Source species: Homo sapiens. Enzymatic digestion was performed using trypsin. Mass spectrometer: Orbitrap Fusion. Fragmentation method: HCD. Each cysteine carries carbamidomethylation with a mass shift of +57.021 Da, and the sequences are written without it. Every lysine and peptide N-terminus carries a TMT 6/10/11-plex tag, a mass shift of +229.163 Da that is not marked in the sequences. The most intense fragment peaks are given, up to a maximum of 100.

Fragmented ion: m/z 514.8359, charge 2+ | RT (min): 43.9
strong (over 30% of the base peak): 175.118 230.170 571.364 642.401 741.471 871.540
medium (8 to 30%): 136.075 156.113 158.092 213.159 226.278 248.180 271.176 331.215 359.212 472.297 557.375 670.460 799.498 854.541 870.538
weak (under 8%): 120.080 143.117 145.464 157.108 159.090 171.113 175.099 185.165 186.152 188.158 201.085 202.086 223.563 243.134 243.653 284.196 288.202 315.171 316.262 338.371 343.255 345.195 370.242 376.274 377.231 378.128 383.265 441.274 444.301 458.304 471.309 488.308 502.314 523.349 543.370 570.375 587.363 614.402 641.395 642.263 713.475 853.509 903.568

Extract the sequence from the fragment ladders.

At charge 2+, a precursor m/z of 514.8359 gives a neutral mass of 1027.657 Da.

From the C-terminus, the y series, with water plus one proton (19.018) as its origin:
y1 175.118: +156.100 = R
y2 288.202: +113.084 = L/I
y4 458.304: +170.102 = a gap that could be A + V, or G + L/I
y5 557.375: +99.071 = V
y6 670.460: +113.085 = L/I
Gap from the last y ion to MH+: 358.20 = E with the terminal +229.16

b series, read from the N-terminus, beginning at a proton (1.007):
b1 359.212: +358.205 = E with the terminal +229.16
b2 472.297: +113.085 = L/I
b3 571.364: +99.067 = V
b4 642.401: +71.037 = A
b5 741.471: +99.070 = V
Difference between MH+ less water and the last b ion: 269.18 = a gap that could be L/I + R

ELVAVLR, calculated mass 1027.659 Da, is the peptide that was matched. These steps cannot tell L from I.

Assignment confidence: very high
Labelled peaks: 175.118 -> y1, 288.202 -> y2, 458.304 -> y4, 557.375 -> y5, 670.460 -> y6, 359.212 -> b1, 472.297 -> b2, 571.364 -> b3, 642.401 -> b4, 741.471 -> b5, 157.108 -> y1-H2O, 158.092 -> y1-NH3, 271.176 -> y2-NH3, 370.242 -> y3-NH3, 331.215 -> a1, 444.301 -> a2, 543.370 -> a3, 614.402 -> a4, 713.475 -> a5, 143.117 -> internal VA-CO, 171.113 -> internal VA, 185.165 -> internal LV-CO, 213.159 -> internal LV, 284.196 -> internal LVA, 383.265 -> internal LVAV, 230.170 -> whole tag